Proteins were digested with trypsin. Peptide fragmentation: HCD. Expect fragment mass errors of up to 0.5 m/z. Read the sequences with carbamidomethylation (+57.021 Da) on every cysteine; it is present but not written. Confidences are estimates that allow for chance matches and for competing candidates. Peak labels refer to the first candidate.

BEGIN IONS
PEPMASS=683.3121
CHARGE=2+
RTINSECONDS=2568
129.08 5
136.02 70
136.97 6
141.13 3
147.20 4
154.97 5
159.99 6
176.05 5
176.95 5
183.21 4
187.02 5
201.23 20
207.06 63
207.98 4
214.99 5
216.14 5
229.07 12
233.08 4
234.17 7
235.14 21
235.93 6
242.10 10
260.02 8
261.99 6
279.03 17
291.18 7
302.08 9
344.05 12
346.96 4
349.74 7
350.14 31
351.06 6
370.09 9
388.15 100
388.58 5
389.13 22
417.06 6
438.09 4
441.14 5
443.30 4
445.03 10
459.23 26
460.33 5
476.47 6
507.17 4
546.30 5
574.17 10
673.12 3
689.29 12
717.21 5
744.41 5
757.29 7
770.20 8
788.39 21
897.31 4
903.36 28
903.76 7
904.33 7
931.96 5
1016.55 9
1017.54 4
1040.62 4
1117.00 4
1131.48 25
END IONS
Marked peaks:
* 388.15 = y(4)
* 136.02 = immonium Y
* 207.06 = a(2)
* 350.14 = b(3)
* 903.36 = y(9)
* 459.23 = y(5)
* 1131.48 = y(11)
* 788.39 = y(8)
* 235.14 = b(2)
* 689.29 = y(7)
* 574.17 = y(6)
* 1016.55 = y(10)
* 370.09 = y(4)-H2O
* 291.18 = y(3)
* 234.17 = y(2)
* 351.06 = b(3) 13C
* 460.33 = y(5) 13C
* 216.14 = y(2)-H2O
* 441.14 = y(5)-H2O
* 129.08 = y(1)-H2O
* 147.20 = y(1)
* 1017.54 = y(10) 13C
What it could be:
1. AYDLDVDDAPGSK (99%)
Modified residues: none
Molecular formula: C58H88N14O24
Cleavages seen: 11 of 12
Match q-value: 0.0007
Measured neutral mass: 1364.610 Da
Termini: one end was not made by the enzyme
Residues whose order the peaks leave open: A1-Y2